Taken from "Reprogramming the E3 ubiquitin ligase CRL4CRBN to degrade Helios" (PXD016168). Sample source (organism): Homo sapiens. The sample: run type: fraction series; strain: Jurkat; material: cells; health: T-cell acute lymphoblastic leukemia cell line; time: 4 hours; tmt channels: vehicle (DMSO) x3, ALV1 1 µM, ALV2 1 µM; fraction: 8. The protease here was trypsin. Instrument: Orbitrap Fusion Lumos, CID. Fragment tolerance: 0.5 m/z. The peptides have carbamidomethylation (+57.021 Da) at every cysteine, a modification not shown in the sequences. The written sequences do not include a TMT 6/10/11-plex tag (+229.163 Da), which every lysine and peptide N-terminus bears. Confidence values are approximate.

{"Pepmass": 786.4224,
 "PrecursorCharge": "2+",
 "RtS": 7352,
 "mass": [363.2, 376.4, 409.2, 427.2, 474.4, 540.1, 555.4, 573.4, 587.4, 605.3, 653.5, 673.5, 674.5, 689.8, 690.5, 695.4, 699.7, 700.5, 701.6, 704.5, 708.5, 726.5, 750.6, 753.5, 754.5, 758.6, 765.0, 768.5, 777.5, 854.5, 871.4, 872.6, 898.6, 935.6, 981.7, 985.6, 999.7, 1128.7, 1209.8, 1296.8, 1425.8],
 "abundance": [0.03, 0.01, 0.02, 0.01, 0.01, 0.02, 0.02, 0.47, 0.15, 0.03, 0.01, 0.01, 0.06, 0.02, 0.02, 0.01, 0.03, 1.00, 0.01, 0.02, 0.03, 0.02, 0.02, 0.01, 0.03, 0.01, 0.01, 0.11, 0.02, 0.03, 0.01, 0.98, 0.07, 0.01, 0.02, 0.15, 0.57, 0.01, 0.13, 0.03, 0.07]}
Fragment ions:
363.2 y3
573.4 y5
674.5 y6
872.6 y8
985.6 y9
474.4 b2
587.4 b3
700.5 b4
898.6 b6
999.7 b7
1209.8 b9
1296.8 b10
1425.8 b11
854.5 y8-H2O
981.7 b7-H2O
777.5 precursor-H2O^2
701.6 b4+i
Candidate: DEILPTTPISEQ (firm, 99%)
Explained intensity: 88% | Backbone bonds with an ion: 8 of 11 | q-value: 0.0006 | Measured neutral mass: 1570.830 Da | Residues whose order the peaks leave open: D1-E2, P5-T6, P8-I9